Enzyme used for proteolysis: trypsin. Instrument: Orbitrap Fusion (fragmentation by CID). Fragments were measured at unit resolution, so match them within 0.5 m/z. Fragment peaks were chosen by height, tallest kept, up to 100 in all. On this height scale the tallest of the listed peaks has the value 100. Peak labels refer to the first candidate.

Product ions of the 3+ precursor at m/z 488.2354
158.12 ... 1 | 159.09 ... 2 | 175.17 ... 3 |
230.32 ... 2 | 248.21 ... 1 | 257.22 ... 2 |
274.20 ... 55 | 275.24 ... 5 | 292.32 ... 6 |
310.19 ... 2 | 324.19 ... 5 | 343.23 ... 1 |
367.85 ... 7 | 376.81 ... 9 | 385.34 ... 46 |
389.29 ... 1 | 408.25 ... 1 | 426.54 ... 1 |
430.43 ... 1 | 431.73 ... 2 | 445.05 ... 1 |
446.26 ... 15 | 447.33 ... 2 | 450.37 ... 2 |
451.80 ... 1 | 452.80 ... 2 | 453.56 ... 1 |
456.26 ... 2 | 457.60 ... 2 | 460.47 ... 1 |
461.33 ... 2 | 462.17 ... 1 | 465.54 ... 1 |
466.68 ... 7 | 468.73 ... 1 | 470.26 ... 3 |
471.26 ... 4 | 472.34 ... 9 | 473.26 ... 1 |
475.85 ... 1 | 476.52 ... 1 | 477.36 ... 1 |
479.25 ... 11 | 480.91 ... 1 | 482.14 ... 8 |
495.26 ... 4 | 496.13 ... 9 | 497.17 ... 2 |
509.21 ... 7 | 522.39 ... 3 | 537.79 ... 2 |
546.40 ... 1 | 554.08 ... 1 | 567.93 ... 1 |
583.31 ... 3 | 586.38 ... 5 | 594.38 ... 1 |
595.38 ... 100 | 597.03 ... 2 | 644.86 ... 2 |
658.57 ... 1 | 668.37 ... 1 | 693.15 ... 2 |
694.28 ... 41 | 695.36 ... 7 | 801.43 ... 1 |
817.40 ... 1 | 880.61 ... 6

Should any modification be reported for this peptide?
Yes, it is modified: a TMT 6/10/11-plex tag on the N-terminus.

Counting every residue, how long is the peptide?
The peptide is 10 residues long.

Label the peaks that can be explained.
175.17 [y(1)], 274.20 [y(2)], 292.32 [y(5)^2], 385.34 [y(6)^2], 446.26 [y(4)], 447.33 [y(4) iso1], 471.26 [y(8)^2], 509.21 [b(6)^2], 522.39 [b(2)], 537.79 [b(7)^2], 583.31 [y(5)], 586.38 [b(8)-H2O^2], 595.38 [b(8)^2], 644.86 [b(9)^2], 694.28 [b(4)], 695.36 [b(4) iso1]

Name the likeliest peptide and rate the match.
(+229.16)-YEGDWHGDVR (prob. 99%)